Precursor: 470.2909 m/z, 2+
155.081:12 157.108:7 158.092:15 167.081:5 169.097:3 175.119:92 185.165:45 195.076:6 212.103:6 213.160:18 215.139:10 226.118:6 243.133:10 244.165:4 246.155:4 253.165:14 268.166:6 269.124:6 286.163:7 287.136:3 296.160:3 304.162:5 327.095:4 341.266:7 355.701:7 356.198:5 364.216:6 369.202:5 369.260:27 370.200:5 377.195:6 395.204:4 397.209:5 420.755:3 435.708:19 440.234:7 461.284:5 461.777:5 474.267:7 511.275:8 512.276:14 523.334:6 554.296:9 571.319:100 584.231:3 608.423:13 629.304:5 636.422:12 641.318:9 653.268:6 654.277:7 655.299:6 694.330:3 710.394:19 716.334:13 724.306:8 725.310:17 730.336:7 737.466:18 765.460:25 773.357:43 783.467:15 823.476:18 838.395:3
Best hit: VLRPGIER - confident, 99%
PTMs: none
Formula: C41H74N14O11
Intensity explained: 67%
Backbone bonds with an ion: 7 of 7
Precursor neutral mass: 938.567 Da
Order not shown by the fragments: none
Peaks accounted for:
  175.119 y1
  304.162 y2
  474.267 y4
  571.319 y5
  286.163 y5^2
  364.216 y6^2
  420.755 y7^2
  213.160 b2
  369.260 b3
  523.334 b5
  636.422 b6
  765.460 b7
  157.108 y1-H2O
  158.092 y1-NH3
  287.136 y2-NH3
  554.296 y5-NH3
  710.394 y6-NH3
  355.701 y6-NH3^2
  823.476 y7-NH3
  253.165 b5-H2O^2
  185.165 a2
  341.266 a3
  608.423 a6
  737.466 a7
  461.284 prec-H2O^2
  461.777 prec-NH3^2
  155.081 int PG
  215.139 int IE-CO
  243.133 int IE
  268.166 int PGI
  397.209 int PGIE

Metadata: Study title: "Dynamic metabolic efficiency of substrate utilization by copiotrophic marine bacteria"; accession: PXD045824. Organisms in this study: Alteromonas macleodii and Ruegeria pomeroyi DSS-3. The sample: strain: DSS-3; material: cells; medium: acetate. The protease here was trypsin. Instrument for these spectra: Orbitrap Fusion.